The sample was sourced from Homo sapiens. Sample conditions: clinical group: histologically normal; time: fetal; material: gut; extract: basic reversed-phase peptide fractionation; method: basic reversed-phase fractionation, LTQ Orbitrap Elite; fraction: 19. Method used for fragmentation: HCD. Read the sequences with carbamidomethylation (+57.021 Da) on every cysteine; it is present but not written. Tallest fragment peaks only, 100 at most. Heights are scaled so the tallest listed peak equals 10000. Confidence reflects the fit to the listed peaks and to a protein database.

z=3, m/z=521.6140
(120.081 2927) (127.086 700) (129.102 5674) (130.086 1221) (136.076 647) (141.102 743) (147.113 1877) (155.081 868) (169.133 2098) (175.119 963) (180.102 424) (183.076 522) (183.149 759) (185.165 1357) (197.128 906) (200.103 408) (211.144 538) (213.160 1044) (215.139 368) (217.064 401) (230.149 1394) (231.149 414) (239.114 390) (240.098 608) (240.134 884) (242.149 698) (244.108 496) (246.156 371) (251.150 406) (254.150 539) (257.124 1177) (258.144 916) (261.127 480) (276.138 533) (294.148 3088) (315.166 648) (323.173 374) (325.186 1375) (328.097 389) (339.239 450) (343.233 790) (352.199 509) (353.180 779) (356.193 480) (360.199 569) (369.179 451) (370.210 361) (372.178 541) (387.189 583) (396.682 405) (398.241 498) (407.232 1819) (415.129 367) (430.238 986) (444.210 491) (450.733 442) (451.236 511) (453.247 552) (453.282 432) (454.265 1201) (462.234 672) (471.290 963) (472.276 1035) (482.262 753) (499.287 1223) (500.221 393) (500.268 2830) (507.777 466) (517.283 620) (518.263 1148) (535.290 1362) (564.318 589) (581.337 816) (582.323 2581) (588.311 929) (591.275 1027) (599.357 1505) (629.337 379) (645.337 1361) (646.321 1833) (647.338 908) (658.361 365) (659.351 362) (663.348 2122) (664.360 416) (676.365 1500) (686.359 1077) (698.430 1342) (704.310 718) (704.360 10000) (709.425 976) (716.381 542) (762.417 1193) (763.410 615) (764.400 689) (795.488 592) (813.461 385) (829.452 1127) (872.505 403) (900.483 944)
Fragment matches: y_1 (147.113), y_2 (294.148), y_3 (407.232), y_4 (535.290), y_5 (663.348), y_6 (762.417), y_7^2 (430.238), b_2 (258.144), b_3 (387.189), b_4 (500.268), b_5 (647.338), b_6 (704.360), b_8 (900.483), y_1-18 (129.102), y_1-17 (130.086), y_2-18 (276.138), y_3-64 (343.233), y_4-64 (471.290), y_4-18 (517.283), y_4-17 (518.263), y_5-17 (646.321), y_7-64^2 (398.241), b_2-18 (240.134), b_3-18 (369.179), b_4-18 (482.262), b_5-18^2 (315.166), a_2 (230.149), a_4 (472.276), a_6 (676.365), internal GP-28 (127.086), internal GP (155.081), internal PV-28 (169.133), internal PV (197.128), internal QI (242.149), internal GPV (254.150), internal QQ (257.124), internal IM(+15.99) (261.127), internal PVQ (325.186), internal VQQ (356.193), internal QQI (370.210), internal EEI (372.178), internal PVQQ (453.247), F immonium (120.081)
Rank 1: KEEIFGPVQQIM(+15.99)K [very high, 99%]
Modifications: oxidation on M12; Elemental formula: C70H115N17O21S; Mass error: +1.8 ppm; Intensity explained: 61%; Cleavages seen: 11 of 12; Source protein: Aldehyde dehydrogenase 1A1 (ALDH1A1, P00352); Position in protein: 398-410; Species: Homo sapiens